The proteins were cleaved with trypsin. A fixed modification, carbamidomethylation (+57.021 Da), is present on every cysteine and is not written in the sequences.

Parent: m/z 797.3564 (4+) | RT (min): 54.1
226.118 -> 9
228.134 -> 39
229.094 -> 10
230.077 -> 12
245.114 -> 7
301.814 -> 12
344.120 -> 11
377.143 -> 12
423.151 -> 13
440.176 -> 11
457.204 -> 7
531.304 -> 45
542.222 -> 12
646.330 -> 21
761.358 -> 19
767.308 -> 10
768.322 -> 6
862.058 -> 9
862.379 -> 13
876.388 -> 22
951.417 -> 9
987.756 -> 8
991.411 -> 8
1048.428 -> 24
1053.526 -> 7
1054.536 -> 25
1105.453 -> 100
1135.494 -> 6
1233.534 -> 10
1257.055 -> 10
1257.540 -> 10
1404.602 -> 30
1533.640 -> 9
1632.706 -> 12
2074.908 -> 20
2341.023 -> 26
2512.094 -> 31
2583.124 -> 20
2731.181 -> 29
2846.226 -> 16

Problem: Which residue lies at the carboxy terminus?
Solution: R (arginine).

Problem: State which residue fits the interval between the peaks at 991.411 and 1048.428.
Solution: The residue matching the gap of 57.017 is glycine (G), residue mass 57.021.

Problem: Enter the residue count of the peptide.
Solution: It has 30 residues.

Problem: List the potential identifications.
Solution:
  LNNDFAGDAGHEEALVEGNKGGDDDDGWLR	firm, 99%

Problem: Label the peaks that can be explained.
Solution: 228.13 is b2 | 229.09 is int(NN) | 230.08 is int(ND) | 344.12 is int(NND) | 377.14 is int(NDF) | 440.18 is b4-NH3 | 457.20 is b4 | 531.30 is y4 | 646.33 is y5 | 761.36 is y6 | 876.39 is y7 | 991.41 is y8 | 1048.43 is y9 | 1105.45 is y10 | 1233.53 is y11 | 1404.60 is y13 | 1533.64 is y14 | 1632.71 is y15 | 2074.91 is y19 | 2512.09 is y24 | 2583.12 is y25

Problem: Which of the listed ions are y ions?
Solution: y4, y5, y6, y7, y8, y9, y10, y11, y13, y14, y15, y19, y24 and y25.

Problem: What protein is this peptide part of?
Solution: Autophagy-related protein 3 (SMACR_05399, A0A8S8ZMV5), residues 82 to 111.

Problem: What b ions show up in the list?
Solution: b2 and b4.